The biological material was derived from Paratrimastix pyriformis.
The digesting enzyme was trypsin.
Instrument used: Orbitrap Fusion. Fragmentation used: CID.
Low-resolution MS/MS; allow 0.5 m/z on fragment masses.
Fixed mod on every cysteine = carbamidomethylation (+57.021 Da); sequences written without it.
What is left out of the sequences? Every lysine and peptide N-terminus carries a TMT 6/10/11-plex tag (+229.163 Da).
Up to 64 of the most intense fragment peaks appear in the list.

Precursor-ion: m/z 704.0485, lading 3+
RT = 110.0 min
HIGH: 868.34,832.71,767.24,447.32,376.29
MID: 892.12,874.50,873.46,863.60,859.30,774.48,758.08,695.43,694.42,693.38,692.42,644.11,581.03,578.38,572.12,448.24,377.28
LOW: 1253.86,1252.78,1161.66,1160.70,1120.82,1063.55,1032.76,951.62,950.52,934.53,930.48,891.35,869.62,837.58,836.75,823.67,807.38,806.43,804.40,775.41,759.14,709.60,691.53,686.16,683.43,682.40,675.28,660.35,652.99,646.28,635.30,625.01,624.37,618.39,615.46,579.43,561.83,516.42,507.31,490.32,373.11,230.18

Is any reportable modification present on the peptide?
Yes (oxidation on M3).

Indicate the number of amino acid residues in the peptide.
It has 16 residues.

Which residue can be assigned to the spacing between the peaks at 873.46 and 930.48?
The interval measures 57.02 and matches glycine (G), residue mass 57.02.

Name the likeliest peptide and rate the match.
VGM(ox)LQVGTESGLDMAK
Conf.: confident, 99%

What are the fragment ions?
b15^2 868.34; y1 376.29; b14^2 832.71; y2 447.32; b13^2 767.24; b11-H2O^2 644.11; y4 693.38; b9-H2O^2 572.12; y3 578.38; b6 873.46; b13-H2O^2 758.08; b9^2 581.03; b5 774.48; y2 M+1 448.24; y1 M+1 377.28; b6 M+1 874.50; y4 M+1 694.42; b14-H2O^2 823.67; b12^2 709.60; b10^2 624.37; b5 M+1 775.41; b10-H2O^2 615.46; b11^2 652.99; b9 1160.70; b8-H2O^2 507.31; y7 950.52; b9 M+1 1161.66; b8^2 516.42; a4 618.39; y3 M+1 579.43; y5 806.43; y7 M+1 951.62; b7 930.48; b4 646.28

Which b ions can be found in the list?
b4, b5, b6, b7, b8, b9, b10, b11, b12, b13, b14 and b15.

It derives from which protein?
Narbonolide/10-deoxymethynolide synthase PikA1 (PAPYR_8948, A0ABQ8U9J5), residues 6773 to 6788.

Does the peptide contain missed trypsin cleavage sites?
The peptide contains none.